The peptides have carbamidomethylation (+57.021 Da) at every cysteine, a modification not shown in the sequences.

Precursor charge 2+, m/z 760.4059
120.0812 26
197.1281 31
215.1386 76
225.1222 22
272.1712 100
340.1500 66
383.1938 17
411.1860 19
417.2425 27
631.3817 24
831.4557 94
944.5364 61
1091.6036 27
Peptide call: ELDAFLAETLAQAK
Confidence: strong, 90%
Modifications: none; Precursor error: +2.8 ppm; Share of listed intensity explained: 75%; Cleavages seen: 5 of 13; Observed mass: 1518.797 Da; Order not fixed by the main ion series: E1-A4, A7-E8, T9-L10, A11-K14
Marked peaks:
120.0812 26 F immonium
197.1281 31 ?
215.1386 76 a2
225.1222 22 b2-H2O
272.1712 100 ?
340.1500 66 b3-H2O
383.1938 17 ?
411.1860 19 b4-H2O
417.2425 27 y4
631.3817 24 y6
831.4557 94 y8
944.5364 61 y9
1091.6036 27 y10

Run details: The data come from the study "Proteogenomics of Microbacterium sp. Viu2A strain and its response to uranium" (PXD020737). Sample origin: Microbacterium sp. Conditions of this sample: strain: Viu2A. Proteolytic enzyme: trypsin. Which instrument? Q Exactive HF.